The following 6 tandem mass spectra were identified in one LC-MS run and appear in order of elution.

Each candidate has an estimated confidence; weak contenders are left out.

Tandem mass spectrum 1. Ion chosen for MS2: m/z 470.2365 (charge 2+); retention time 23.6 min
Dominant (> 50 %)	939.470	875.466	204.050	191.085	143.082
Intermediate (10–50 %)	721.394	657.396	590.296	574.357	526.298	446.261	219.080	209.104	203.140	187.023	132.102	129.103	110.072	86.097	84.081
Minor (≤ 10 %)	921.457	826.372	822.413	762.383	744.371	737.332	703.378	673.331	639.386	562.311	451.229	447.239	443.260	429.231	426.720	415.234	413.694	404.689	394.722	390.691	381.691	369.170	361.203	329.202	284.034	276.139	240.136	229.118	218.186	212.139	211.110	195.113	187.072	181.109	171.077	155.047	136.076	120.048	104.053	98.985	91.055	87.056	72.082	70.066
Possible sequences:
  SMM(ox)KKDAL - 99%
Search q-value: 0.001
Labelled peaks: 84.08 (imm(K-NH3)); 86.10 (imm(L/I)); 104.05 (imm(M)); 132.10 (y1); 191.09 (a2); 203.14 (y2); 219.08 (b2); 329.20 (y6-CH4SO++); 361.20 (y6++); 369.17 (b6++); 394.72 (y7-CH4SO++); 404.69 (b7++); 426.72 (y7++); 429.23 (y4-NH3); 443.26 (internal KKDA); 446.26 (y4); 574.36 (y5); 657.40 (y6-CH4SO); 673.33 (b6-CH4SO); 703.38 (y6-H2O); 721.39 (y6); 737.33 (b6); 744.37 (b7-CH4SO); 939.47 (precursor)

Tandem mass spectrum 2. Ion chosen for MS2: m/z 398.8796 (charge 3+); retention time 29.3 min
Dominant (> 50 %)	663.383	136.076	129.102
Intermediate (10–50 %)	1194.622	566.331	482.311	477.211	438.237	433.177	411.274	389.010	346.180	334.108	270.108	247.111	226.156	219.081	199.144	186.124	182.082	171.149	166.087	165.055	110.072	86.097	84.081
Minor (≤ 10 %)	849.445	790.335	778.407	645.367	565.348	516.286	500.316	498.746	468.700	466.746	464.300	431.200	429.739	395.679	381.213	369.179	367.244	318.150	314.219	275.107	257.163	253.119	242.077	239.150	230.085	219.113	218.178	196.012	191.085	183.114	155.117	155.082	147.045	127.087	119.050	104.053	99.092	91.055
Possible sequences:
  VVM(ox)ADPKGKAY - 99%
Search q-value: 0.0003
Labelled peaks: 84.08 (imm(K-NH3)); 104.05 (imm(M)); 136.08 (imm(Y)); 171.15 (a2); 182.08 (y1); 186.12 (internal KG); 191.09 (internal M(ox)A-CO); 199.14 (b2); 219.08 (internal M(ox)A); 226.16 (internal PK); 247.11 (internal VM(ox)); 253.12 (y2); 257.16 (internal GKA); 314.22 (internal KGK); 318.15 (internal VM(ox)A); 334.11 (internal M(ox)AD); 346.18 (b3); 381.21 (y3); 411.27 (internal PKGK); 433.18 (internal VM(ox)AD); 438.24 (y4); 466.75 (y9-CH4SO++); 482.31 (internal PKGKA); 498.75 (y9++); 566.33 (y5); 663.38 (y6); 778.41 (y7); 849.45 (y8); 1194.62 (precursor)

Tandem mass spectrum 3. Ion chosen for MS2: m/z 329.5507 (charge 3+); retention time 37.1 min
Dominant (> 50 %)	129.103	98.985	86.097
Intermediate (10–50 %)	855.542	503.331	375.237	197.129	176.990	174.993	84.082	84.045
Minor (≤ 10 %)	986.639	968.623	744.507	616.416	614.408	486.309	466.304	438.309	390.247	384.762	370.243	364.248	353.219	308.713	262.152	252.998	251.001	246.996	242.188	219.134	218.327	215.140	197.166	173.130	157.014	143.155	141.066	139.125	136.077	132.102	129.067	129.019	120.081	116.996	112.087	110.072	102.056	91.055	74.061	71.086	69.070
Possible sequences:
  ELKIKRSL - 95%
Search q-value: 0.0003
Labelled peaks: 84.05 (imm(E-H2O)); 84.08 (imm(K-NH3)); 86.10 (imm(L/I)); 102.06 (a1); 112.09 (imm(R-NH3)); 132.10 (y1); 215.14 (a2); 219.13 (y2); 308.71 (y5++); 353.22 (b3-H2O); 364.25 (y6-NH3++); 375.24 (y3); 384.76 (b6++); 466.30 (b4-H2O); 486.31 (y4-NH3); 503.33 (y4); 616.42 (y5); 744.51 (y6); 855.54 (b7); 986.64 (precursor)

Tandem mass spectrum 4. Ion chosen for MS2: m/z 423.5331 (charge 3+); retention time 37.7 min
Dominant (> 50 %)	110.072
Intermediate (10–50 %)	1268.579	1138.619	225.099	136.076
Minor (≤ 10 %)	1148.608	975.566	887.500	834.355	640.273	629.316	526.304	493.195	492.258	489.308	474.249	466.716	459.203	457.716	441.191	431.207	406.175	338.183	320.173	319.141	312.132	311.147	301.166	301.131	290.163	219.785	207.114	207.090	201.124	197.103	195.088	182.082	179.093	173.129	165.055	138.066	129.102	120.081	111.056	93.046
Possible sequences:
  HSLPGHFSSHY - 99%
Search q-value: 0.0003
Labelled peaks: 110.07 (imm(H)); 120.08 (imm(F)); 136.08 (imm(Y)); 173.13 (internal SL-CO); 182.08 (y1); 195.09 (internal GH); 197.10 (a2); 201.12 (internal SL); 207.09 (b2-H2O); 225.10 (b2); 301.13 (y2-H2O); 312.13 (internal SSH); 319.14 (y2); 320.17 (b3-H2O); 338.18 (b3); 406.18 (y3); 459.20 (internal HFSS); 474.25 (b5-H2O); 492.26 (b5); 629.32 (b6); 640.27 (y5); 834.36 (y7); 1268.58 (precursor)

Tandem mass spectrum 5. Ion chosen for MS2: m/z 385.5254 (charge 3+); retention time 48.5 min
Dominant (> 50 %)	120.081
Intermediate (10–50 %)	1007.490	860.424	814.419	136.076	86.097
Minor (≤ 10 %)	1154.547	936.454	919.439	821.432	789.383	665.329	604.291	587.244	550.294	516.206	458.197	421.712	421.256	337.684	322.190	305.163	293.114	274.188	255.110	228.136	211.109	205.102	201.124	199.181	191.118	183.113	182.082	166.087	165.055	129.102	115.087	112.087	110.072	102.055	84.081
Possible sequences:
  FADRDEVRF - 99%
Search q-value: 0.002
Labelled peaks: 102.06 (imm(E)); 112.09 (imm(R-NH3)); 120.08 (imm(F)); 166.09 (y1); 191.12 (a2); 305.16 (y2-NH3); 322.19 (y2); 421.26 (y3); 458.20 (internal ADRD); 516.21 (internal DRDE); 550.29 (y4); 665.33 (y5); 821.43 (y6); 919.44 (y7-NH3); 936.45 (y7); 1007.49 (y8)

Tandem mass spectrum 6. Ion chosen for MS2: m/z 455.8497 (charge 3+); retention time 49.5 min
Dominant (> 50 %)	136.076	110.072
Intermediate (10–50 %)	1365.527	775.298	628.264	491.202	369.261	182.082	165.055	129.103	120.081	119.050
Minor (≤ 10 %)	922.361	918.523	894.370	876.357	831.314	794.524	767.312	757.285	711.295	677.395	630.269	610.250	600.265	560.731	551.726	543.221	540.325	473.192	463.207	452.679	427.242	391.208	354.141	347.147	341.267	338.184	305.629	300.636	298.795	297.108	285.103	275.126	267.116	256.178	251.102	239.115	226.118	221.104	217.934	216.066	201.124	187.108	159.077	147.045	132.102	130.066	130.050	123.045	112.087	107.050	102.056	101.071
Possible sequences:
  HTDHHM(ox)FFDY - 99%
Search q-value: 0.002
Labelled peaks: 110.07 (imm(H)); 120.08 (imm(F)); 136.08 (imm(Y)); 182.08 (y1); 221.10 (b2-H2O); 239.12 (b2); 275.13 (internal HH); 285.10 (internal HM(ox)); 297.11 (y2); 305.63 (b5-H2O++); 354.14 (b3); 452.68 (b7-H2O++); 463.21 (a4); 473.19 (b4-H2O); 491.20 (b4); 600.27 (a5); 610.25 (b5-H2O); 628.26 (b5); 711.30 (b6-CH4SO); 757.29 (b6-H2O); 775.30 (b6); 894.37 (a7); 922.36 (b7)

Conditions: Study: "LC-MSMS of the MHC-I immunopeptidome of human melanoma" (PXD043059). This sample is of Homo sapiens origin. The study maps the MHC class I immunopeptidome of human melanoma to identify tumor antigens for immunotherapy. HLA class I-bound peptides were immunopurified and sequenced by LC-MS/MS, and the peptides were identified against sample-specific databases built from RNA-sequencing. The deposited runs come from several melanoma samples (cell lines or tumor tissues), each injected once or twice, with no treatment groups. These are peptides measured without any protease digest. Run on orbitrap.